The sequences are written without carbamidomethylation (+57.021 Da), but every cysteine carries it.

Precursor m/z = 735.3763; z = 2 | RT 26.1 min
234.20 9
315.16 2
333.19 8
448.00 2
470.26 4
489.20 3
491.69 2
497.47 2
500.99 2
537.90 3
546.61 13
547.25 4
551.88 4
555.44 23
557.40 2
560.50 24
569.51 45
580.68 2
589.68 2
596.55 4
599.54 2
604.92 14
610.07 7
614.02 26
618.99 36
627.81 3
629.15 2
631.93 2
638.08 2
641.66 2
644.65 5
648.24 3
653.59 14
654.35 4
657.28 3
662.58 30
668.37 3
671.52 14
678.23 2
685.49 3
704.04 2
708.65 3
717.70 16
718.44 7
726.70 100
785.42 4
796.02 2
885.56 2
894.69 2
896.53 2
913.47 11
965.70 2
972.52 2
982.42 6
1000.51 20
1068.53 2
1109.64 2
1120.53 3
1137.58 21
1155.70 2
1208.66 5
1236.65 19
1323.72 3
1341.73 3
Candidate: QDASRVQQSHVSK [near certain, 99%]
Modifications: none
Elemental formula: C59H100N22O22
Theoretical neutral mass: 1468.7383 Da
Precursor mass error: -0.1 ppm
Matched intensity: 75%
Bond coverage: 9 of 12
Protein: Synaptopodin-2 isoform X1 (SYNPO2, A0A6J0SQE1)
Order not shown by the fragments: A3-S4, R5-V6, S12-K13
Assigned peaks:
234.20 → y2
333.19 → y3
470.26 → y4
557.40 → y5
685.49 → y6
1068.53 → y9
614.02 → y11^2
1341.73 → y12
671.52 → y12^2
657.28 → b6
785.42 → b7
913.47 → b8
1000.51 → b9
1137.58 → b10
1236.65 → b11
618.99 → b11^2
668.37 → y6-NH3
604.92 → y11-H2O^2
982.42 → b9-H2O
1120.53 → b10-NH3
560.50 → b10-H2O^2
653.59 → b12-H2O^2
885.56 → a8
1109.64 → a10
569.51 → b10^2 or y10-H2O^2
662.58 → b12^2 or y12-H2O^2
726.70 → parent-H2O^2

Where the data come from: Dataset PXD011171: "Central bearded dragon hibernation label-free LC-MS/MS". The sample analysed here came from Pogona vitticeps. Digest: trypsin. Acquisition was done on Orbitrap Fusion Lumos. Fragment masses are of low resolution, good to about 0.5 m/z.